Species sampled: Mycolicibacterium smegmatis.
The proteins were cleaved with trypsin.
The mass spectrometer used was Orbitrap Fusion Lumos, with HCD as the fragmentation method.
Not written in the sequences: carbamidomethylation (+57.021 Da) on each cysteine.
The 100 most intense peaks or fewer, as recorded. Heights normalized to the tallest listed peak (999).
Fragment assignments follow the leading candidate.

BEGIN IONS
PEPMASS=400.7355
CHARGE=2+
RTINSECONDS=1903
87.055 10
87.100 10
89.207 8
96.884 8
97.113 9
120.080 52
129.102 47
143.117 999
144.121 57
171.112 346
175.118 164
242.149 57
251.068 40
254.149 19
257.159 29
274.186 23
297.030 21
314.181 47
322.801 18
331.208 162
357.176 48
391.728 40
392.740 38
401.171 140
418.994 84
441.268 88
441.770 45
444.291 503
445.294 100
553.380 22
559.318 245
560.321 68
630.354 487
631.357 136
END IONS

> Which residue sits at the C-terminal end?
Arginine, i.e. R.

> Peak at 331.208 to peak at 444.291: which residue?
Spacing 113.083 -> leucine or isoleucine (L/I), residue mass 113.084.

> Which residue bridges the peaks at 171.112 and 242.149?
The step is 71.037; alanine (A) has residue mass 71.037 and matches it.

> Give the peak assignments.
175.118 = y1+ +R | 274.186 = y2+ +V | 331.208 = y3+ +G | 444.291 = y4+ +L | 559.318 = y5+ +D | 630.354 = y6+ +A | 171.112 = b2+ +GL | 242.149 = b3+ +A | 357.176 = b4+ +D | 257.159 = y2-NH3+ | 314.181 = y3-NH3+ | 143.117 = a2+ | 391.728 = precursor-H2O++ | 144.121 = a2+ isotope | 445.294 = y4+ isotope | 560.321 = y5+ isotope | 631.357 = y6+ isotope

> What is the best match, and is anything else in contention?
GLADLGVR
Confidence: 0.99

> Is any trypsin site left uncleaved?
None were missed.

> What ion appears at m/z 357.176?
The ion observed at m/z 357.176 is b4+. It represents the first 4 residues (GLAD), charge 1+.

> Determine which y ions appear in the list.
y1, y2, y3, y4, y5 and y6.